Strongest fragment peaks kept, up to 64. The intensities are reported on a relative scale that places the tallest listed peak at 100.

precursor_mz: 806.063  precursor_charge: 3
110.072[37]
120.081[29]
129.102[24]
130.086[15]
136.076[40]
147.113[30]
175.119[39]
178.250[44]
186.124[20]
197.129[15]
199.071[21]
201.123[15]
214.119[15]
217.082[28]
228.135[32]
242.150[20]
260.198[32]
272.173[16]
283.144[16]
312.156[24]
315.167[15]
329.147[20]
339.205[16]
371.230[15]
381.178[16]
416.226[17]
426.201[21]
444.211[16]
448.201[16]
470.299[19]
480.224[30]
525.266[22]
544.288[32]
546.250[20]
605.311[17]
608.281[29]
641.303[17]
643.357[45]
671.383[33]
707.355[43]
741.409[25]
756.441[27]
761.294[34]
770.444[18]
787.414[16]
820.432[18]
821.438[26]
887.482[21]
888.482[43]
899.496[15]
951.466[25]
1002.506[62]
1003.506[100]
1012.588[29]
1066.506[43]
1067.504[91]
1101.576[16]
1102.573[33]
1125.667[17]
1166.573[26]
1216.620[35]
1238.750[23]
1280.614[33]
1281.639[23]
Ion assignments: no ion series assigned
Best hit: no peptide assigned
Observed mass: 2415.167 Da

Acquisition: In terms of species, the sample is from Moorella thermoacetica ATCC 39073. Digestion enzyme: trypsin. Spectra were recorded on Orbitrap Fusion Lumos using HCD fragmentation.